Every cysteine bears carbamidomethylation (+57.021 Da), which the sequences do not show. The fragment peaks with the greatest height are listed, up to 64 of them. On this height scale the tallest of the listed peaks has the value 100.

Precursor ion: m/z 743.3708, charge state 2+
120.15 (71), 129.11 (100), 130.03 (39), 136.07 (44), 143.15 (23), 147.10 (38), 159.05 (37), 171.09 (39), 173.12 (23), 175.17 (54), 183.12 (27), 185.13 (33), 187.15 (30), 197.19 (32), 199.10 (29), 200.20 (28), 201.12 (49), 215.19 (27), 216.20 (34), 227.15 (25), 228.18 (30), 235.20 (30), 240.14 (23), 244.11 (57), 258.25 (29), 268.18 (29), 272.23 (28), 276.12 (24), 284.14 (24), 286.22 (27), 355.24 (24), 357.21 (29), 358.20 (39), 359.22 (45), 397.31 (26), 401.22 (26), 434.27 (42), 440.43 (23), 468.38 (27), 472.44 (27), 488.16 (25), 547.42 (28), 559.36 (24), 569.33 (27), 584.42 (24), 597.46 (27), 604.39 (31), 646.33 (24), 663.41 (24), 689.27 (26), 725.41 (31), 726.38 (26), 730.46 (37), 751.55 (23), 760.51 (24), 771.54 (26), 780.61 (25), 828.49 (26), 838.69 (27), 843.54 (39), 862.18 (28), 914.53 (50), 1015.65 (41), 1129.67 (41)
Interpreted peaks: y1 +R = 175.17, y6 = 730.46, y7 +L = 843.54, y8 +A = 914.53, y9 +T = 1015.65, y10 +N = 1129.67, b2 +NE = 244.11, b3 +L = 357.21, b2-17 = 227.15, a2 = 216.20, imm F = 120.15, imm Y = 136.07
Leading candidate: NELNTALTSFGYR, confident, 99%
PTMs: none
Calculated mass: 1484.7260 Da
Error: +0.7 ppm
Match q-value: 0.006
Source protein: Programmed cell death protein 6 (A0A913WZT1)
Protein positions: 133-145
Organism: Exaiptasia diaphana
Residues whose order the peaks leave open: N1-E2, T8-Y12

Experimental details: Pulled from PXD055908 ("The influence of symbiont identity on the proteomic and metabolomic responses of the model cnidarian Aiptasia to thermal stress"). The sample was taken from Exaiptasia diaphana. Conditions of this sample: material: host tissue fraction (symbionts removed). Proteins were cut into peptides with trypsin. For these measurements the instrument was Orbitrap Fusion Lumos and fragmentation was done by HCD. Fragment tolerance: 0.5 m/z.